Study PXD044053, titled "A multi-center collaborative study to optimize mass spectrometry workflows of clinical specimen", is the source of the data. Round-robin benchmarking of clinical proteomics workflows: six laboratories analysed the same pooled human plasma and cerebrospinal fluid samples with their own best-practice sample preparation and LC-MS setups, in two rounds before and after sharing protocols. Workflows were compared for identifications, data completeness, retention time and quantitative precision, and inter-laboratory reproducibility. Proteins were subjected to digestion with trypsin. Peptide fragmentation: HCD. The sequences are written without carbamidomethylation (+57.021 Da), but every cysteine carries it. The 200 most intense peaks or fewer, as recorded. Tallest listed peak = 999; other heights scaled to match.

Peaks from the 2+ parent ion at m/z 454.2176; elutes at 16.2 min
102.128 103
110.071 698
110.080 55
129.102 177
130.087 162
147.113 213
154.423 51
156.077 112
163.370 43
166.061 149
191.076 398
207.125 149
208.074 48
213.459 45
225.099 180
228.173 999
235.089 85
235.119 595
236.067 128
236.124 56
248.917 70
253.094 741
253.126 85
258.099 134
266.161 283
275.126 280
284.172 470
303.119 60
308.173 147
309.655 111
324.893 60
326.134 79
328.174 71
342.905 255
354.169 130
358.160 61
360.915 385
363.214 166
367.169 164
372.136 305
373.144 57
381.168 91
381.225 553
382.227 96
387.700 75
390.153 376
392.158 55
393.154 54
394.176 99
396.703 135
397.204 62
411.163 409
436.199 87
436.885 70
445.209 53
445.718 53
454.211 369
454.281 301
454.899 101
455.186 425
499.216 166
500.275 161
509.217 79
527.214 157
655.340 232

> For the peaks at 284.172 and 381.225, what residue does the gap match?
Peak-to-peak difference 97.053; matches proline (P), residue mass 97.053.

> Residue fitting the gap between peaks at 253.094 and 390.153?
They sit 137.059 apart, and that matches histidine (H) (residue mass 137.059).

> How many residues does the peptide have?
The peptide has 7 residues.

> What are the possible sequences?
DHHHPHK
Certainty: 99%

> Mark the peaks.
y1: 147.113
y2: 284.172
y3: 381.225
y5: 655.340
y5^2+: 328.174
y6^2+: 396.703
b2: 253.094
b3: 390.153
b4: 527.214
b6^2+: 381.168
y1-H2O: 129.102
y1-NH3: 130.087
y2-H2O: 266.161
y3-H2O: 363.214
y4-H2O: 500.275
b3-H2O: 372.136
a2: 225.099
a4: 499.216
precursor-H2O^2+: 445.209
H immonium: 110.071
y3 M+1: 382.227
y6^2+ M+1: 397.204

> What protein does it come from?
Histidine-rich glycoprotein (HRG, P04196), residues 285 to 291.

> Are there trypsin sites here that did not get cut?
No missed cleavages.

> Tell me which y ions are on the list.
y1, y2, y3, y5 and y6.